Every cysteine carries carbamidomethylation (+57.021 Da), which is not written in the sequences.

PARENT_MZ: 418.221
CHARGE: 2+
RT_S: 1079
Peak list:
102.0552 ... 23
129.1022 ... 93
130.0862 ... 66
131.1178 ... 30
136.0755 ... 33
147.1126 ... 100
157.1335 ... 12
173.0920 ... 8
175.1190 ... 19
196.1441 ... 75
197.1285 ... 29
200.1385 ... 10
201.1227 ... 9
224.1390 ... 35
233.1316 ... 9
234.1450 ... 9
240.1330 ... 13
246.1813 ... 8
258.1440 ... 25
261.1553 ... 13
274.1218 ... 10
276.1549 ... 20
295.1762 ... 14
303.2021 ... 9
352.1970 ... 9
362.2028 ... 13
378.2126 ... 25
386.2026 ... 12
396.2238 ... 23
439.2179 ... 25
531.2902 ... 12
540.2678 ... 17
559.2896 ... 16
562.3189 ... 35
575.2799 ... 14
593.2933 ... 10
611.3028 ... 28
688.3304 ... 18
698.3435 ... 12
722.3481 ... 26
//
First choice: LCSLTNK - 99%
Theoretical neutral mass: 834.4269 Da; Explained intensity: 38%; Bonds covered: 5 of 6; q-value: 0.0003; From protein: Protein transport protein SEC23 (AXG93_2884s1070, A0A176WLJ7); Protein positions: 467-473; Protein's organism: Marchantia polymorpha; Neutral mass: 834.427 Da
Fragment assignments:
m/z 129.1022: y1-H2O
m/z 130.0862: y1-NH3
m/z 147.1126: y1
m/z 261.1553: y2
m/z 274.1218: b2
m/z 362.2028: y3
m/z 562.3189: y5
m/z 575.2799: b5
m/z 722.3481: y6

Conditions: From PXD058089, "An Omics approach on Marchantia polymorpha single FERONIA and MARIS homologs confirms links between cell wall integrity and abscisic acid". Derived from Marchantia polymorpha. Experimental condition: run type: fraction series; material: thallus with rhizoids; pooled conditions: Tak-1, Tak-2, Mpfer-1, Mpmri-1; extract: strong cation exchange fractionation; fraction: SCX fraction 5. The sample was digested using trypsin. Instrument: Q Exactive Plus; fragmentation: HCD.